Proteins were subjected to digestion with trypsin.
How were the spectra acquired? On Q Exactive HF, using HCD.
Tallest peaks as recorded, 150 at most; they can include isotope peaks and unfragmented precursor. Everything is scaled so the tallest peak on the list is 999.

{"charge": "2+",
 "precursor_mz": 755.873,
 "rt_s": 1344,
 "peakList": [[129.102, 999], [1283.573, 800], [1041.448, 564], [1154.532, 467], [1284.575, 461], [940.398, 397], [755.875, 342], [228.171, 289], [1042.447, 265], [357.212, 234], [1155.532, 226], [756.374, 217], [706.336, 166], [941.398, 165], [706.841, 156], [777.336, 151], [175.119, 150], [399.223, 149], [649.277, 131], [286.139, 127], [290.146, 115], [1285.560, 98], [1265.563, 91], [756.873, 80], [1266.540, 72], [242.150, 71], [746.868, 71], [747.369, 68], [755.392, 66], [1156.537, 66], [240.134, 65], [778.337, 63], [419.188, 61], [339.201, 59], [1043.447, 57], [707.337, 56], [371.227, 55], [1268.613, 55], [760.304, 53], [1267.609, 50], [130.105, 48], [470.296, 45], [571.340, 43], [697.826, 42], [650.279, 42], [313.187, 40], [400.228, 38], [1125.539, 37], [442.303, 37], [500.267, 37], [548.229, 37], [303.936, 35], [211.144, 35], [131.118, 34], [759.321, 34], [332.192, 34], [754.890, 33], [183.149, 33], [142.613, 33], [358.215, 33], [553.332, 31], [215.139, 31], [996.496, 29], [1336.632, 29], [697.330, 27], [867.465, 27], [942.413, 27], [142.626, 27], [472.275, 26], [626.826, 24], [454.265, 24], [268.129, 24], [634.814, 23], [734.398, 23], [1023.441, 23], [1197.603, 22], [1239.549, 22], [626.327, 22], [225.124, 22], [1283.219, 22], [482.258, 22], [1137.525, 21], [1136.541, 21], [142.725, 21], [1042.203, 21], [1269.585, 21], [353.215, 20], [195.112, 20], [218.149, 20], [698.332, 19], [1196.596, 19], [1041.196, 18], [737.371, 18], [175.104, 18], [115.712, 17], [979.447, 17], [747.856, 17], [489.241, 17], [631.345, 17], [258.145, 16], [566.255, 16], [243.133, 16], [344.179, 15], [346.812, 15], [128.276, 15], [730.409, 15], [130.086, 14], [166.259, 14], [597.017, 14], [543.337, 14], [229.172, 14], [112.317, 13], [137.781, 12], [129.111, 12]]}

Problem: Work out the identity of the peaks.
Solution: 175.119: y1 +R; 290.146: y2 +D; 419.188: y3 +E; 548.229: y4 +E; 649.277: y5 +T; 777.336: y6 +Q; 940.398: y7 +Y; 1041.448: y8 +T; 1154.532: y9 +L; 1283.573: y10 +E; 706.336: y11²⁺ +K; 228.171: b2 +VK; 357.212: b3 +E; 470.296: b4 +L; 571.340: b5 +T; 734.398: b6 +Y; 482.258: b8²⁺ +QT; 1336.632: b11 +EED; 759.321: y6-H2O; 760.304: y6-NH3; 1023.441: y8-H2O; 1265.563: y10-H2O; 1266.540: y10-NH3; 697.330: y11-H2O²⁺; 697.826: y11-NH3²⁺; 211.144: b2-NH3; 339.201: b3-H2O; 553.332: b5-H2O; 442.303: a4; 746.868: precursor-H2O²⁺; 755.875: precursor²⁺; 215.139: int. LT; 225.124: int. EL-H2O; 240.134: int. KE-H2O; 243.133: int. EL; 258.145: int. KE; 344.179: int. ELT; 353.215: int. KEL-H2O; 371.227: int. KEL; 472.275: int. KELT; 229.172: b2 isotope; 358.215: b3 isotope; 650.279: y5 isotope; 698.332: y11-NH3²⁺ isotope; 706.841: y11²⁺ isotope; 707.337: y11²⁺ 2nd isotope; 747.369: precursor-H2O²⁺ isotope; 756.374: precursor²⁺ isotope; 756.873: precursor²⁺ 2nd isotope; 778.337: y6 isotope; 941.398: y7 isotope; 1042.447: y8 isotope; 1043.447: y8 2nd isotope; 1155.532: y9 isotope; 1156.537: y9 2nd isotope; 1284.575: y10 isotope

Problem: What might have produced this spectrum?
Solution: VKELTYQTEEDR (confidence 0.99)

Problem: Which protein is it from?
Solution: Myosin-2 (Myh2, G3UW82), residues 1854 to 1865 (shared; other genes: 4).